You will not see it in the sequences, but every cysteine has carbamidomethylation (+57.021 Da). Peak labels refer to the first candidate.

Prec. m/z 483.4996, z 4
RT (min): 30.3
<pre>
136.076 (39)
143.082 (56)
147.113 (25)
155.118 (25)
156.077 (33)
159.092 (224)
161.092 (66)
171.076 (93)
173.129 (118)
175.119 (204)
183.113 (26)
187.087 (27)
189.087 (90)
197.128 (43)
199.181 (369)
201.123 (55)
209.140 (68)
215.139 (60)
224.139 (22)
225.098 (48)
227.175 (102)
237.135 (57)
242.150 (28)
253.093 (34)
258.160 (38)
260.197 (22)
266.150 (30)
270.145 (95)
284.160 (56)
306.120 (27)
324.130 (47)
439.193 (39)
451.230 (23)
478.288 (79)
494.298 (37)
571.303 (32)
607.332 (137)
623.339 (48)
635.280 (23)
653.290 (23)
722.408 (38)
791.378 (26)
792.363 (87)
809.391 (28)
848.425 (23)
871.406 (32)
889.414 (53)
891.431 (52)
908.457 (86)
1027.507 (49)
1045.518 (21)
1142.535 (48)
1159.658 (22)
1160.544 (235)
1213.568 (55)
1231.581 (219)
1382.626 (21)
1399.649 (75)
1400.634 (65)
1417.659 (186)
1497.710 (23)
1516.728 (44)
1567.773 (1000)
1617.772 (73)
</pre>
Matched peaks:
175.119,y1 +R
478.288,y3 +FR
607.332,y4 +E
809.391,y6 +SD
908.457,y7 +V
1045.518,y8 +H
1160.544,y9 +N(deam)
1231.581,y10 +A
1417.659,y11 +W
1516.728,y12 +V
1617.772,y13 +T
227.175,b2 +IL
791.378,y6-H2O
792.363,y6-NH3
891.431,y7-NH3
1027.507,y8-H2O
1142.535,y9-H2O
1213.568,y10-H2O
1399.649,y11-H2O
1400.634,y11-NH3
199.181,a2
161.092,ST-CO internal
171.076,ST-H2O internal
173.129,LS-CO internal
183.113,LS-H2O internal
189.087,ST internal
201.123,LS internal
209.140,HV-CO internal
225.098,N(deam)H-CO internal
237.135,HV internal
253.093,N(deam)H internal
324.130,AN(deam)H internal
439.193,N(deam)HVS internal
159.092,immonium W
Proposed sequence: ILSTVWAN(deam)HVSDEFRR
Probability correct: 0.98
Modified residues: deamidation on N8
Explained intensity: 61%
Backbone bonds with an ion: 12 of 15
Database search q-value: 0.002
Source protein: 60S ribosomal protein L3 (PF3D7_1027800, Q8IJC6)
Position in protein: 101-116
Species: Plasmodium falciparum
Neutral mass: 1929.969 Da
Order taken from the database: S11-D12, F14-R15

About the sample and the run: Sample origin: Plasmodium falciparum 3D7. Recorded for this sample: strain: 3D7; genotype: PfMed31 HA-tagged; treatment: bait: PfMed31-HA. For digestion, trypsin was used. Source instrument: Q Exactive.